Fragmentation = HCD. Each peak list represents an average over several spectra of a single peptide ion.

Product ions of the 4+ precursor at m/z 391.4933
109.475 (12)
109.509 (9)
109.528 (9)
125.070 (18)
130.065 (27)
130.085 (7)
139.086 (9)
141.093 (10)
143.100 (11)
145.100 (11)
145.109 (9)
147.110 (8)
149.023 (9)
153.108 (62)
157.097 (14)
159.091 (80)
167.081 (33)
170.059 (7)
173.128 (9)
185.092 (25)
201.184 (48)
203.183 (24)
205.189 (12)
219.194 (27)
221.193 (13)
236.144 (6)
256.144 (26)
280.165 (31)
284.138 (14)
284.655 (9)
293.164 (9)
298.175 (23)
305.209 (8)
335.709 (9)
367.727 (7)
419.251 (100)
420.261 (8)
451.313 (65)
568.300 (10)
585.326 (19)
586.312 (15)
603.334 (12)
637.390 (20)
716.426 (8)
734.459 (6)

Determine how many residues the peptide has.
It contains 8 residues.

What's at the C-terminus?
That is lysine (K).

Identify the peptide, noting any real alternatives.
  [iTRAQ8plex]-NPSLLPWK[iTRAQ8plex], high

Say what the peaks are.
- y1, 451.313
- y2, 637.390
- y3++, 367.727
- b1, 419.251
- b3, 603.334
- b4, 716.426
- b3-H2O, 585.326
- b3-NH3, 586.312
- int PSL-H2O, 280.165
- int PSL, 298.175
- Imm-W, 159.091
- intact tag, 305.209
- b1 isotope, 420.261

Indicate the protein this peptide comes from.
Glyceraldehyde-3-phosphate dehydrogenase GAPA1, chloroplastic (GAPA1, P25856), residues 141 to 148.

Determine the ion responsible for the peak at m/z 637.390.
That's y2 at m/z 637.390, in other words the last 2 residues (WK), charge 1+.